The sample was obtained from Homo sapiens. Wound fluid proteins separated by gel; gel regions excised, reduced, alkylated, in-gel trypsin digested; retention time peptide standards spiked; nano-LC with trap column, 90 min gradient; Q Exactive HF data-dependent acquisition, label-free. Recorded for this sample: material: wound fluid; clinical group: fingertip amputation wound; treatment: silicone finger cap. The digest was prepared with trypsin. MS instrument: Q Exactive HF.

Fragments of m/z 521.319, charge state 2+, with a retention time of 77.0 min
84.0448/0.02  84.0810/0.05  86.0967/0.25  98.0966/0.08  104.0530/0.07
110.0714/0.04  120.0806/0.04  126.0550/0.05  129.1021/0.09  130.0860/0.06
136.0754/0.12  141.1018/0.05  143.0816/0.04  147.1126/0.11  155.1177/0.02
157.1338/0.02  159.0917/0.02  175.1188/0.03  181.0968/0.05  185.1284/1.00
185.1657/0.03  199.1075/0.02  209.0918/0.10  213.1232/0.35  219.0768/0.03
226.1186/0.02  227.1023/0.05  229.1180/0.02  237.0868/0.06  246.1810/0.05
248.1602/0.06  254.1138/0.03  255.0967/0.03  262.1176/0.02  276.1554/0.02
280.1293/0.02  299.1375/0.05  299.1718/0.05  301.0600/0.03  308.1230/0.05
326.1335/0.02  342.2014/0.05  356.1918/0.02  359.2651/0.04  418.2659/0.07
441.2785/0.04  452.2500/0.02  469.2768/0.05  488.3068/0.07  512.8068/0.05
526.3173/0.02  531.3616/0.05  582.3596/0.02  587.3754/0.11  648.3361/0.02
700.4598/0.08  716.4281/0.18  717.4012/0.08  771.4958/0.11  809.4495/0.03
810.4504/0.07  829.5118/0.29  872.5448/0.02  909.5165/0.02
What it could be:
1. (+26)-SVLGQLGITK: 80%
2. something unlisted: 20%
Precursor neutral mass: 1040.623 Da
Marked peaks: {"84.04": "immonium Q-17", "84.08": "immonium K-17", "86.10": "immonium L/I", "129.10": "y1-18", "130.09": "y1-17", "147.11": "y1", "185.13": "a2", "213.12": "b2", "248.16": "y2", "299.17": "internal-LGQ", "356.19": "internal-GQLG", "418.27": "y4", "512.81": "p-17(2+)", "716.43": "y7", "829.51": "y8"}